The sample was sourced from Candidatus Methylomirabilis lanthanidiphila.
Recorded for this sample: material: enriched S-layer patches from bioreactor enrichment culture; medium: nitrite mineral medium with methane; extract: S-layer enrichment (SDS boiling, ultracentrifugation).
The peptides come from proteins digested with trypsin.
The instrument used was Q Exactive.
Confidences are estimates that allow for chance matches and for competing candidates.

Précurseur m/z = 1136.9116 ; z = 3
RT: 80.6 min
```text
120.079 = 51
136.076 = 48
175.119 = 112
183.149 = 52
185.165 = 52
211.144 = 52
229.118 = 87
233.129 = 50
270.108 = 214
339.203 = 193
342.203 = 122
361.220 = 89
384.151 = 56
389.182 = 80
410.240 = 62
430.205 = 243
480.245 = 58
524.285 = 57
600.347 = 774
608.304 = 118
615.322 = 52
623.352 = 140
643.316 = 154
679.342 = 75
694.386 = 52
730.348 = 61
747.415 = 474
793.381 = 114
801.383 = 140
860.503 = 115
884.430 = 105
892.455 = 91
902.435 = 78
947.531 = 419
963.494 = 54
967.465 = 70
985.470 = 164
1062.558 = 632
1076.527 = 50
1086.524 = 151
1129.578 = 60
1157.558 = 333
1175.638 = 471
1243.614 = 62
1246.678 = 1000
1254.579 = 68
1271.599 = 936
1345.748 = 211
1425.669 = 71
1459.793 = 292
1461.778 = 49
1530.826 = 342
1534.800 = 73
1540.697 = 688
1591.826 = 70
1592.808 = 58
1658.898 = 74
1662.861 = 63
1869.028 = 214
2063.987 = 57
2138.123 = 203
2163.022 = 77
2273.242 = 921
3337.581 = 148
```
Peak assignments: 175.12 y1 +R, 361.22 y3 +SV, 600.35 y6 +PAA, 747.42 y7 +F, 860.50 y8 +L, 947.53 y9 +S, 1062.56 y10 +D, 1175.64 y11 +I, 1246.68 y12 +A, 1345.75 y13 +V, 1459.79 y14 +N, 1530.83 y15 +A, 1658.90 y16 +Q, 1869.03 y18 +PL, 2138.12 y21 +PGD, 430.21 b4, 643.32 b7 +GGV, 730.35 b8 +S, 801.38 b9 +A, 902.44 b10 +T, 985.47 b11 +T(-18.01), 1086.52 b12 +T, 1157.56 b13 +A, 1271.60 b14 +N, 1425.67 b16 +PG, 1540.70 b17 +D, 2063.99 b22, 884.43 b10-H2O, 967.47 b11-H2O, 1254.58 b14-NH3, 615.32 a7, 183.15 PL-CO internal, 211.14 PL internal, 229.12 ID internal, 270.11 PGD internal, 339.20 PLQ internal, 384.15 NPGD internal, 410.24 PLQA internal, 480.25 PGDPL internal, 524.29 PLQAN internal, 608.30 PGDPLQ internal, 623.35 PLQANV internal, 120.08 imm F
Likeliest peptide: RSADGGVSATT(-18.01)TANPGDPLQANVAIDSLFPAASVR [0.75]; or RSADGGVSAT(-18.01)TTANPGDPLQANVAIDSLFPAASVR [0.10]; or RSADGGVSATTT(-18.01)ANPGDPLQANVAIDSLFPAASVR [0.05]
Too few site-determining ions to place the modification firmly.
Protein match: IPTL-CTERM protein sorting domain-containing protein (MELA_00855, A0A564ZIL9) | Neutral mass: 3407.713 Da